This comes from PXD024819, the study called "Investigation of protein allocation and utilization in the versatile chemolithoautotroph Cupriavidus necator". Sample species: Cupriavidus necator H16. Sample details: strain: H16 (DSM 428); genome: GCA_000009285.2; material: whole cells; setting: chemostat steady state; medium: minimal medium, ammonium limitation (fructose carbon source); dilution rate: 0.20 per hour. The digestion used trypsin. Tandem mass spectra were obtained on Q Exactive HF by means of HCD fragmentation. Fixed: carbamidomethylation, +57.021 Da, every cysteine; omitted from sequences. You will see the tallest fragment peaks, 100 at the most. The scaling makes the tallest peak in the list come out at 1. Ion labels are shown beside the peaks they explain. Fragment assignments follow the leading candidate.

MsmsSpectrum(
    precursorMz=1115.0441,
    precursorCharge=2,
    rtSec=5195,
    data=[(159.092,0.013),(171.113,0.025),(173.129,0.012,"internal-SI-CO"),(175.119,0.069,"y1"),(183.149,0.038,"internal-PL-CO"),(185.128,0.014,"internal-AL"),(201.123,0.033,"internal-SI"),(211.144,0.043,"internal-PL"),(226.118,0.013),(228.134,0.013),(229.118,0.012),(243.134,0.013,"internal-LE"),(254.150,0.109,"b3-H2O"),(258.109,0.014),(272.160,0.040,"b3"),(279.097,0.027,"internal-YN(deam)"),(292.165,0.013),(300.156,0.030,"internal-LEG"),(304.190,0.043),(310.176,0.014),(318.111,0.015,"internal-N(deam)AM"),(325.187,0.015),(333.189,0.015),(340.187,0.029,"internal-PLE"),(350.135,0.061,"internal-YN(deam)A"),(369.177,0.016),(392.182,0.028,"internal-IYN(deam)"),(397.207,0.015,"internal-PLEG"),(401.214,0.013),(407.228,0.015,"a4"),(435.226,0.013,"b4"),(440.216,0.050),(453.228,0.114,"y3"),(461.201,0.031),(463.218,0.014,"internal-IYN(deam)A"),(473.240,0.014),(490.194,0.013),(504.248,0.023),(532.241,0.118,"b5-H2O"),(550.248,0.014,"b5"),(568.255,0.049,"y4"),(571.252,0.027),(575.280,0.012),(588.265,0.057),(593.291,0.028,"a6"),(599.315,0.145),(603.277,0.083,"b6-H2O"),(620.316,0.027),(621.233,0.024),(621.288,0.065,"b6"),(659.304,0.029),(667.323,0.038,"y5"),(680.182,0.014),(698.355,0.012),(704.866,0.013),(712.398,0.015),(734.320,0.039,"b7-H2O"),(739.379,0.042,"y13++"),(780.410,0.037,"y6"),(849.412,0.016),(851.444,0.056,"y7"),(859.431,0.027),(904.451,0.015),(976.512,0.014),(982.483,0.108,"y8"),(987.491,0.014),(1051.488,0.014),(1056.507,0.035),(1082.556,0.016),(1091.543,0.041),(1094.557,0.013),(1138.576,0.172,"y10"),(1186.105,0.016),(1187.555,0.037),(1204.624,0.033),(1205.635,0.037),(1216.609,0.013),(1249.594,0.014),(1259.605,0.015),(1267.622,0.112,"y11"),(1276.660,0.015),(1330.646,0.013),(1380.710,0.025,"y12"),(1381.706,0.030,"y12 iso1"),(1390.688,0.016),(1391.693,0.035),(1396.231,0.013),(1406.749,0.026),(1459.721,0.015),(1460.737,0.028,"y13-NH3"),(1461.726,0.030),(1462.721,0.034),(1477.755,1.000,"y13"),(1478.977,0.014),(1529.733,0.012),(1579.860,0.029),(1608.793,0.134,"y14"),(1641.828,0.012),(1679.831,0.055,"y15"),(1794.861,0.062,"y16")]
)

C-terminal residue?
R, arginine.

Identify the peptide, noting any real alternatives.
ASIYN(deam)AMPLEGVMALVDFMR - 0.99

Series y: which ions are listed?
y1, y3, y4, y5, y6, y7, y8, y10, y11, y12, y13, y14, y15 and y16.

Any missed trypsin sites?
The peptide contains none.

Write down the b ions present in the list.
b3, b4, b5 and b6.